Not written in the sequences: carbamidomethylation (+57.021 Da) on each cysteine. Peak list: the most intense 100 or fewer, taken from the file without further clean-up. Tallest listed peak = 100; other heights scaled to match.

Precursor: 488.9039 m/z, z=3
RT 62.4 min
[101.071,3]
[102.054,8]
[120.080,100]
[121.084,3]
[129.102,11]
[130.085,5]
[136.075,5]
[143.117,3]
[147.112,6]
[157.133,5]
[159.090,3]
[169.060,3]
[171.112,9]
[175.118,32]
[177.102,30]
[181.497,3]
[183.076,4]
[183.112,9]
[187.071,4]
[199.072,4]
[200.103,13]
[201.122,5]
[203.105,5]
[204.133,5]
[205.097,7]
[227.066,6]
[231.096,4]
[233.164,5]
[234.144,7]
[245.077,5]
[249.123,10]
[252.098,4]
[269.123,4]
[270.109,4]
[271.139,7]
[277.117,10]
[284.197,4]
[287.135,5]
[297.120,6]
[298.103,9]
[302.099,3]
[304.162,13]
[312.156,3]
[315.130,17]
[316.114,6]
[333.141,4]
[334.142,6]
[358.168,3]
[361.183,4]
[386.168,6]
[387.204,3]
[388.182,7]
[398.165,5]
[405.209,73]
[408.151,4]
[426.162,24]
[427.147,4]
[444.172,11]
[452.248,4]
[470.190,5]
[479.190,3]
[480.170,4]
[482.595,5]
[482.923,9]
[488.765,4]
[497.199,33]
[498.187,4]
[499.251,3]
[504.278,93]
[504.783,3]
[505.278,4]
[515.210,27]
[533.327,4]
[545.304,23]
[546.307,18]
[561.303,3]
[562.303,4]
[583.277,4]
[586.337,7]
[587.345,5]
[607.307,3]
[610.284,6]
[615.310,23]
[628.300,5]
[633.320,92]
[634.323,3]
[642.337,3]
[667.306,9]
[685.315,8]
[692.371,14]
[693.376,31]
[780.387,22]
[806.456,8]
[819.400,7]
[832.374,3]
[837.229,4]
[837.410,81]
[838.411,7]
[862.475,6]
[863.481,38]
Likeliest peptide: EDAQALGFEVTER, 99%
Calculated monoisotopic mass: 1463.6892 Da
Share of listed intensity explained: 72%
Measured neutral mass: 1463.690 Da
Fragment annotation: 101.07 = immonium Q, 102.05 = a1+, 120.08 = immonium F, 121.08 = immonium F isotope, 143.12 = internal LG-CO, 171.11 = internal LG, 175.12 = y1+, 177.10 = internal GF-CO, 183.11 = internal VT-H2O, 187.07 = internal DA, 200.10 = internal AQ, 201.12 = internal VT, 203.11 = y3++, 205.10 = internal GF, 227.07 = b2-H2O+, 231.10 = internal TE, 245.08 = b2+, 249.12 = internal FE-CO, 271.14 = internal AQA, 277.12 = internal FE, 287.14 = y2-NH3+, 298.10 = b3-H2O+, 304.16 = y2+, 315.13 = internal DAQ, 316.11 = b3+, 334.14 = internal GFE, 386.17 = internal DAQA, 388.18 = y3-NH3+, 405.21 = y3+, 426.16 = b4-H2O+, 427.15 = b4-NH3+, 444.17 = b4+, 497.20 = b5-H2O+, 498.19 = b5-NH3+, 504.28 = y4+, 505.28 = y4+ isotope, 515.21 = b5+, 610.28 = b6-H2O+, 615.31 = y5-H2O+, 633.32 = y5+, 634.32 = y5+ isotope, 667.31 = b7-H2O+, 685.32 = b7+, 780.39 = y6+, 819.40 = y7-H2O+, 837.41 = y7+, 838.41 = y7+ isotope

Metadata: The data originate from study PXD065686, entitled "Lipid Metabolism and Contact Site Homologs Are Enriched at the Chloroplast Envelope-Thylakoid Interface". The sample material stems from Lathyrus oleraceus. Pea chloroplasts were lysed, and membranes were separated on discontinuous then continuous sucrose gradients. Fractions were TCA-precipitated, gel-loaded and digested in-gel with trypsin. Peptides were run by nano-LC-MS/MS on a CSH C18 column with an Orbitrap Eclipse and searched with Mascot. Sample conditions: material: chloroplast membrane fraction; extract: sucrose gradient membrane fraction, in-gel tryptic digest. The protein sample was treated with trypsin for digestion. Acquisition instrument: Orbitrap Eclipse.